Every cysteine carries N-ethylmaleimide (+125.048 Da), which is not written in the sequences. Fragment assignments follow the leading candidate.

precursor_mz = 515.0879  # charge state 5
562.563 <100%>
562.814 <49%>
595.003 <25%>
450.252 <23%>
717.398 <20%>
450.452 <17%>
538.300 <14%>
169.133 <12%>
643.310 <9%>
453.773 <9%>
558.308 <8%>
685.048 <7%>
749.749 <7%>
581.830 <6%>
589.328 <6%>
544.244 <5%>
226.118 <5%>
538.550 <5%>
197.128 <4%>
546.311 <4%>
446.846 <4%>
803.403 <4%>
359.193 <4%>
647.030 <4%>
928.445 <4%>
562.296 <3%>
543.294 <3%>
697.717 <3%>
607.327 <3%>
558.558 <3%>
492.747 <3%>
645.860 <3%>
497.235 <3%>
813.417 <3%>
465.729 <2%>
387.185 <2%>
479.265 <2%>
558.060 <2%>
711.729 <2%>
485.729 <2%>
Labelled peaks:
ion	m/z
y16+++	595.003
y20+++	717.398
y7++	453.773
y19+++	685.048
y21+++	749.749
y10++	581.830
b3	226.118
y9++	546.311
y18+++	647.030
PVPPNG internal	562.296
y11++	645.860
Best match: GAPVPPNGVPRPAAQAGQPPQRRPR
Estimated probability: 90%
Other candidates: none close
Modifications: none
Formula: C111H183N41O30
Calculated monoisotopic mass: 2570.4055 Da
Precursor mass error: -0.9 ppm
Cleavages seen: 10 of 24
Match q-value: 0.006
Observed mass: 2570.403 Da
Residues whose order the peaks leave open: G1-P3, G8-V9, P10-A14, G17-Q18, P19-R25

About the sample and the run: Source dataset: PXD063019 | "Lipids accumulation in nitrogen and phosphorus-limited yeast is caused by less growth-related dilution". Species in the dataset: Yarrowia lipolytica and Rhodotorula toruloides. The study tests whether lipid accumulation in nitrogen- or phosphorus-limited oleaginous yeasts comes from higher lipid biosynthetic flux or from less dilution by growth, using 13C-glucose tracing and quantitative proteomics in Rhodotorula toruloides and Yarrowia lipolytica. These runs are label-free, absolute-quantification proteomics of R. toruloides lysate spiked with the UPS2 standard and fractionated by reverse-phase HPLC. Experimental condition: strain: IFO0880; material: cells; method: label-free data-dependent acquisition, Orbitrap Fusion Lumos. Peptides were produced with trypsin as the protease. Method used for fragmentation: HCD.